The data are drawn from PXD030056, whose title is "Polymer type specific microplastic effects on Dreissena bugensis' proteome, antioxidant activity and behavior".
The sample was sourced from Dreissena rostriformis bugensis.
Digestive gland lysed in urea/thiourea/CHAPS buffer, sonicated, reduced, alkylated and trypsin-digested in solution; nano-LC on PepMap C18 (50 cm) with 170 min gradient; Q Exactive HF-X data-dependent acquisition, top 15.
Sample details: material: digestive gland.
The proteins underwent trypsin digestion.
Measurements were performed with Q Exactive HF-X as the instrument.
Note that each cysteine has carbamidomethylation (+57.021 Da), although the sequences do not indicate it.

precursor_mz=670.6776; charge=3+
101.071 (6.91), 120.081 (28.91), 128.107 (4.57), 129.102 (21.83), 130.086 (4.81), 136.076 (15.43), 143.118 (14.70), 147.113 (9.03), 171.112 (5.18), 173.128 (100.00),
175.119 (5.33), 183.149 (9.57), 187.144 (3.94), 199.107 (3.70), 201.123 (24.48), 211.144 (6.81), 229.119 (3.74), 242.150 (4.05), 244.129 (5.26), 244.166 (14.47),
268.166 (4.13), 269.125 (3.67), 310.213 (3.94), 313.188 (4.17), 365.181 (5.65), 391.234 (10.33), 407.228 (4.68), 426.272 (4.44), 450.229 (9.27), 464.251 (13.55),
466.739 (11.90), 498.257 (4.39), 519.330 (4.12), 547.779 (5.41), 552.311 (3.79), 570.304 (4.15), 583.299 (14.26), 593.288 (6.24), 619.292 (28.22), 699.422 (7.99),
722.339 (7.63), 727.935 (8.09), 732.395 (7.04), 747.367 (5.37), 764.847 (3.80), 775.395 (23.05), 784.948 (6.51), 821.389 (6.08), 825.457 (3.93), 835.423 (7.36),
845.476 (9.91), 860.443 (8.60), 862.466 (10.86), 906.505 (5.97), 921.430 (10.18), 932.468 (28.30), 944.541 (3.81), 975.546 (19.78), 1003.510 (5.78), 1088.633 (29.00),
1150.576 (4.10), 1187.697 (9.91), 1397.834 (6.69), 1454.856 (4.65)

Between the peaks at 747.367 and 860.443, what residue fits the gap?
A difference of 113.076 is observed; it matches leucine or isoleucine (L/I), residue mass 113.084.

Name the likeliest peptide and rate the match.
{"VKDGFEALFAPLEEGPYK": "near certain"}

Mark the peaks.
imm. F = 120.081, y1-H2O = 129.102, y1-NH3 = 130.086, imm. Y = 136.076, y1 = 147.113, b2-NH3 = 211.144, b7-H2O^2 = 365.181, y3 = 407.228, y4 = 464.251, y8^2 = 466.739, y5 = 593.288, y6 = 722.339, b7 = 747.367, y7 = 835.423, b8 = 860.443, y8 = 932.468, y9 = 1003.510, y10 = 1150.576
Probable second peptide in the scan: TVSGVNGPLVILDEVKFPK [z=3] - b2 = 201.123, y2 = 244.166, y3 = 391.234, y4 = 519.330, y7 = 862.466, y8 = 975.546, y9 = 1088.633, y10 = 1187.697, y12 = 1397.834, y13 = 1454.856